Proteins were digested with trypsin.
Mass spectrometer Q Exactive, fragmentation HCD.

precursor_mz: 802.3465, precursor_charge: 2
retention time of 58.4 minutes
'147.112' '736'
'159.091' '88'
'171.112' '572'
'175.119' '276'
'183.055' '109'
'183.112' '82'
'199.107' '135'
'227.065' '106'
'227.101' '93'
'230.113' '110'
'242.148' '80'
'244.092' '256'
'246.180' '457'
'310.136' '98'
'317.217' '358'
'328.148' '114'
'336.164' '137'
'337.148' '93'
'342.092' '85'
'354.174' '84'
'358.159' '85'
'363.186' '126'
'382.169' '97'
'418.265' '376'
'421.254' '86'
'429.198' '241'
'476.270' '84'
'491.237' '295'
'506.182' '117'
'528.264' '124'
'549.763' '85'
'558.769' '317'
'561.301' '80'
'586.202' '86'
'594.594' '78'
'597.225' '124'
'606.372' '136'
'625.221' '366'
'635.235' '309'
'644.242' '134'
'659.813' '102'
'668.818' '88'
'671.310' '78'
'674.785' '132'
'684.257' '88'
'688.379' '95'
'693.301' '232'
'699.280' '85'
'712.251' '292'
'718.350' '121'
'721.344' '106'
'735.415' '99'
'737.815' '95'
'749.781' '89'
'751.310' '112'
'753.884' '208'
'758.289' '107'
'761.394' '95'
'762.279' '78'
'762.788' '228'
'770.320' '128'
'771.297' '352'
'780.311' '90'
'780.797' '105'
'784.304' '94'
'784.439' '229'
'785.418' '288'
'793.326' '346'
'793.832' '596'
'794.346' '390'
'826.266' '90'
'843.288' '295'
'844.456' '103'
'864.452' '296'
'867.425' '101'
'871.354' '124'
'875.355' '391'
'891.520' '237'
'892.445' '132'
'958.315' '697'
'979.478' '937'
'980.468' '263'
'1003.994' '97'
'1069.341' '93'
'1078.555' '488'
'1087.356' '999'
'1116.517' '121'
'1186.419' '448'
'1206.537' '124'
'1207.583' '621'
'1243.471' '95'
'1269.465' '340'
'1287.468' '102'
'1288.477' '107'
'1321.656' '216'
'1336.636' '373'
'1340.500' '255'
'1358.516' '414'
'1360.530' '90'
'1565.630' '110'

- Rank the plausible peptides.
  (+42.01)-SDQDHSMDEVTAVK
Confidence: secure
Alternative assignments: -

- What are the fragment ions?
  147.11,y(1)
246.18,y(2)
317.22,y(3)
418.27,y(4)
761.39,y(7)
892.45,y(8)
979.48,y(9)
1116.52,y(10)
558.77,y(10)^2+
737.82,y(13)^2+
625.22,b(5)
712.25,b(6)
843.29,b(7)
958.32,b(8)
1087.36,b(9)
1186.42,b(10)
1287.47,b(11)
644.24,b(11)^2+
1358.52,b(12)
549.76,y(10)-H2O^2+
671.31,y(12)-H2O^2+
227.07,b(2)-H2O
826.27,b(7)-NH3
1069.34,b(9)-H2O
1269.47,b(11)-H2O
635.24,b(11)-H2O^2+
1340.50,b(12)-H2O
597.23,a(5)
684.26,a(6)
793.83,precursor-NH3^2+
171.11,int. AV
244.09,int. DQ
1288.48,b(11) iso1

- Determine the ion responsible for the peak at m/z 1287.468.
  m/z 1287.468 is due to b(11), that is, the first 11 residues (SDQDHSMDEVT), charge 1+.

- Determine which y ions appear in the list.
  y1, y2, y3, y4, y7, y8, y9, y10 and y13.